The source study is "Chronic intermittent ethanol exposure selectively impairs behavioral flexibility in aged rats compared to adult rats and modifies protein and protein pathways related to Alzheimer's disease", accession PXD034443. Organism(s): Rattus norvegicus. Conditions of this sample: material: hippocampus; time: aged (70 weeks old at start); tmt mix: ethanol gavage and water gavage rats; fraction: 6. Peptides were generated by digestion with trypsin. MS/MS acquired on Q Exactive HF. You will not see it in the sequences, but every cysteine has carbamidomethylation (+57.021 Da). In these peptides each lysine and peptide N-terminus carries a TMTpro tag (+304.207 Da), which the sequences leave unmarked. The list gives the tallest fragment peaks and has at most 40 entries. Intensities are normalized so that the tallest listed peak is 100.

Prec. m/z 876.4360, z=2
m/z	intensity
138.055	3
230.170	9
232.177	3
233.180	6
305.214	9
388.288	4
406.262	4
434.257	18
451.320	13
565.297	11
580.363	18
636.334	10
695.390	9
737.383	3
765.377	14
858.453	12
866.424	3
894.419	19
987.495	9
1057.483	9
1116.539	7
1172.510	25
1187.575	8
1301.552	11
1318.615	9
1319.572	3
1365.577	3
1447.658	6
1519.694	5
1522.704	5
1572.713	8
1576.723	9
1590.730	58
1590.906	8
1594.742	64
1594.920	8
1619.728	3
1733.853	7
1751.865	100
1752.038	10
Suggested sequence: EMAEEYDEK
Certainty: very high, 99%
Other possibilities: none in contention
Formula: C63[13C]14H120N12[15N]4O27S; Precursor error: -0.4 ppm; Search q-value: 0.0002; Residues whose order the peaks leave open: none
Peaks accounted for: p 1751.87; b7 1172.51; b5 894.42; y2 580.36; b1 434.26; b4 765.38; y1 451.32; y4 858.45; b8 1301.55; b2 565.30; b3 636.33; y3 695.39; y5 987.50; whole tag 305.21; b6 1057.48; y8 1318.62; y7 1187.58; y6 1116.54; a1 406.26; a5 866.42; a4 737.38